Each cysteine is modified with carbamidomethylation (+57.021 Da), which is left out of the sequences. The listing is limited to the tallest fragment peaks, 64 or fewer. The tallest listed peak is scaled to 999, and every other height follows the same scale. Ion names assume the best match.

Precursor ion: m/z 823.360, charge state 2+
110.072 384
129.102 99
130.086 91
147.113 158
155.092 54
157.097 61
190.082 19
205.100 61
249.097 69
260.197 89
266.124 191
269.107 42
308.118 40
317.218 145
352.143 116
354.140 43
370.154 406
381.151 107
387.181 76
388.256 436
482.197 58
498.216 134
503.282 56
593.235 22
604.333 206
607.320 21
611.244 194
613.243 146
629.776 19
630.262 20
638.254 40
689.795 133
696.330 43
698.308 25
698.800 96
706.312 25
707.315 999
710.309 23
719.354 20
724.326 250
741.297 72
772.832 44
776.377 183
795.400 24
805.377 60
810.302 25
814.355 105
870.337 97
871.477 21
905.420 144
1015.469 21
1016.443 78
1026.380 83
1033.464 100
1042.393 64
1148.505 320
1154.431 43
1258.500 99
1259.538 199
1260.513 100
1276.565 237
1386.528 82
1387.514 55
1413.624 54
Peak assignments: imm. H (110.07); y1-H2O (129.10); y1-NH3 (130.09); y1 (147.11); a2 (205.10); y2 (260.20); HQ internal (266.12); MH internal (269.11); y3 (317.22); b3-H2O (352.14); b3 (370.15); HQD internal (381.15); y4 (388.26); b4 (498.22); y5 (503.28); y6 (604.33); b5 (613.24); y12-H2O++ (629.78); y13-H2O++ (698.31); y13-NH3++ (698.80); y13++ (707.32); y7 (719.35); b6 (741.30); y14++ (772.83); y8 (776.38); precursor-H2O++ (814.36); b7 (870.34); y9 (905.42); y10-H2O (1015.47); y10-NH3 (1016.44); b9 (1042.39); y11 (1148.51); y12-NH3 (1259.54); y12 (1276.57); b13 (1386.53); y13 (1413.62)
Top candidate: TMHQDQEGDTDAGLK [99%]
Theoretical neutral mass: 1644.7050 Da; Protein's organism: Homo sapiens

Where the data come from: Sample origin: Homo sapiens. Spectra were acquired by HCD fragmentation.